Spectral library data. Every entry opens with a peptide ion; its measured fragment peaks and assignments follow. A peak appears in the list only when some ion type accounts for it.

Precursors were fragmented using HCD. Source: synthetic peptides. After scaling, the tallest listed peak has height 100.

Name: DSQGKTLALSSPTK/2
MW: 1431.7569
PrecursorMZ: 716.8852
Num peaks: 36
129.10 9 y(1)-H2O
147.11 6 y(1)
186.12 10 GK internal
203.07 3 b(2)
313.11 7 b(3)-H2O
314.18 3 QGK internal
327.20 3 y(3)-H2O
331.12 7 b(3)
345.21 31 y(3)
388.15 13 b(4)
432.25 16 y(4)
498.23 3 b(5)-H2O
516.24 9 b(5)
519.28 23 y(5)
523.32 4 y(10) 2+
551.83 8 y(11) 2+
606.85 7 y(12)-H2O 2+
607.35 12 y(12)-NH3 2+
615.86 21 y(12) 2+
617.29 9 b(6)
632.36 16 y(6)
659.37 74 y(13) 2+
703.40 24 y(7)
707.88 100 p-H2O 2+
712.37 4 b(7)-H2O
730.37 10 b(7)
801.41 9 b(8)
816.48 17 y(8)
914.50 11 b(9)
917.53 54 y(9)
1001.52 7 b(10)
1045.62 7 y(10)
1070.55 5 b(11)-H2O
1088.56 8 b(11)
1102.65 24 y(11)
1286.65 3 b(13)
Confidence: confident, 99%

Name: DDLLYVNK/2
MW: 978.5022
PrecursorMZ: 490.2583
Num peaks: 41
129.10 8 y(1)-H2O
130.09 2 y(1)-NH3
136.08 2 immonium Y
147.11 6 y(1)
199.18 8 LL-CO internal
201.12 4 DL-CO internal
203.07 11 a(2)
214.12 1 VN internal
227.18 6 LL internal
229.12 3 DL internal
231.06 53 b(2)
235.14 2 YV-CO internal
243.14 3 y(2)-H2O
244.13 6 y(2)-NH3
249.16 1 LY-CO internal
261.16 33 y(2)
263.14 3 YV internal
277.15 4 LY internal
316.15 18 a(3)
318.69 1 y(5) 2+
326.13 3 b(3)-H2O
343.20 2 y(3)-NH3
344.14 45 b(3)
360.22 25 y(3)
375.23 5 y(6) 2+
376.22 2 LYV internal
377.18 3 YVN internal
390.24 3 LLY internal
429.23 8 a(4)
439.22 3 b(4)-H2O
457.23 11 b(4)
506.26 2 y(4)-NH3
523.29 100 y(4)
592.30 2 a(5)
602.28 1 b(5)-H2O
619.34 2 y(5)-NH3
620.29 5 b(5)
636.37 87 y(5)
719.35 1 b(6)
749.46 45 y(6)
864.48 4 y(7)
Confidence: confident, 99%

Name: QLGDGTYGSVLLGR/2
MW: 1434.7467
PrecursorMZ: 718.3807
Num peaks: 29
175.12 2 y(1)
214.16 8 a(2)
225.12 2 b(2)-NH3
232.14 11 y(2)
242.15 9 b(2)
299.17 2 b(3)
345.22 8 y(3)
396.19 2 b(4)-H2O
397.17 2 b(4)-NH3
414.20 2 b(4)
454.19 2 b(5)-NH3
458.31 8 y(4)
555.24 5 b(6)-NH3
557.37 3 y(5)
572.27 2 b(6)
588.80 1 y(12)-H2O 2+
597.81 3 y(12) 2+
644.41 3 y(6)
654.36 2 y(13) 2+
701.43 15 y(7)
709.38 100 p-H2O 2+
775.33 2 b(8)-NH3
864.49 12 y(8)
965.54 3 y(9)
1022.56 7 y(10)
1074.52 2 b(11)-NH3
1137.59 2 y(11)
1187.60 2 b(12)-NH3
1194.61 15 y(12)
Confidence: confident, 99%

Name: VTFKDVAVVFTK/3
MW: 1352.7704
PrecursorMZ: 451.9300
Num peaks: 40
120.08 21 immonium F
129.10 29 y(1)-H2O
130.09 4 y(1)-NH3
143.12 5 VA-CO internal
147.11 13 y(1)
171.11 4 VA internal
171.15 6 VV-CO internal
173.13 27 a(2)
199.14 6 VV internal
201.12 25 b(2)
221.13 10 TF-CO internal
247.14 4 VF internal
247.65 12 y(4) 2+
248.16 27 y(2)
249.12 6 TF internal
276.17 10 FK internal
297.19 9 y(5) 2+
348.19 4 b(3)
377.22 4 y(3)-H2O
381.21 8 b(7) 2+
391.20 4 FKD internal
395.23 65 y(3)
414.23 7 KDVA internal
476.29 7 b(4)
492.24 4 TFKD internal
494.30 100 y(4)
503.80 23 y(9) 2+
563.32 5 a(5)
577.33 54 y(10) 2+
591.31 16 b(5)
593.36 64 y(5)
618.85 4 y(11)-H2O 2+
627.86 90 y(11) 2+
664.40 25 y(6)
690.38 32 b(6)
743.41 4 b(7)-H2O
761.42 71 b(7)
860.49 26 b(8)
878.50 27 y(8)
1006.59 7 y(9)
Confidence: confident, 99%

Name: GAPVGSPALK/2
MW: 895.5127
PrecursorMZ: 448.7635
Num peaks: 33
101.07 10 a(2)
129.07 10 b(2)
129.10 35 y(1)-H2O
130.09 15 y(1)-NH3
141.10 3 AP-CO internal
147.11 26 y(1)
169.10 15 AP internal
169.13 100 PV-CO internal
185.09 2 SP internal
197.13 21 PV internal
224.10 3 GSP-H2O internal
226.12 6 b(3)
238.12 3 SPA-H2O internal
242.11 5 GSP internal
242.19 4 y(2)-H2O
254.15 6 PVG internal
256.13 5 SPA internal
260.20 24 y(2)
282.18 13 PAL internal
313.15 24 GSPA internal
331.23 4 y(3)
341.18 14 PVGS internal
384.74 20 y(8) 2+
410.27 3 y(4)-H2O
428.29 55 y(4)
497.31 5 y(5)-H2O
509.27 13 PVGSPA internal
515.32 8 y(5)
554.33 10 y(6)-H2O
572.34 91 y(6)
653.40 4 y(7)-H2O
671.41 63 y(7)
768.46 6 y(8)
Confidence: confident, 99%

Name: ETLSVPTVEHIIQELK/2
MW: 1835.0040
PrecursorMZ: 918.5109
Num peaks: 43
147.11 2 y(1)
213.09 3 b(2)-H2O
231.10 3 b(2)
260.20 4 y(2)
284.16 1 SVP internal
326.17 8 b(3)-H2O
330.17 1 TVE internal
344.18 5 b(3)
385.21 2 SVPT internal
389.24 2 y(3)
413.20 22 b(4)-H2O
431.21 10 b(4)
484.28 6 IIQE internal
502.29 5 a(5)
512.27 32 b(5)-H2O
517.30 3 y(4)
530.28 8 b(5)
630.38 3 y(5)
653.87 34 y(11) 2+
677.36 1 PTVEHI internal
703.41 6 y(12) 2+
703.91 6 y(12) 2+ isotope
743.47 1 y(6)
746.92 6 y(13) 2+
747.42 7 y(13) 2+ isotope
779.91 1 b(14)-H2O 2+
788.92 1 b(14) 2+
803.47 6 y(14) 2+
880.52 5 y(7)
909.51 31 p-H2O 2+
910.01 38 p-H2O 2+ isotope
1009.57 7 y(8)
1108.64 2 y(9)
1206.64 1 b(11)
1209.68 3 y(10)
1288.73 2 y(11)-H2O
1306.74 100 y(11)
1319.71 2 b(12)
1320.73 2 b(12) isotope
1405.80 4 y(12)
1492.83 3 y(13)
1493.83 3 y(13) isotope
1576.83 2 b(14)
Confidence: confident, 99%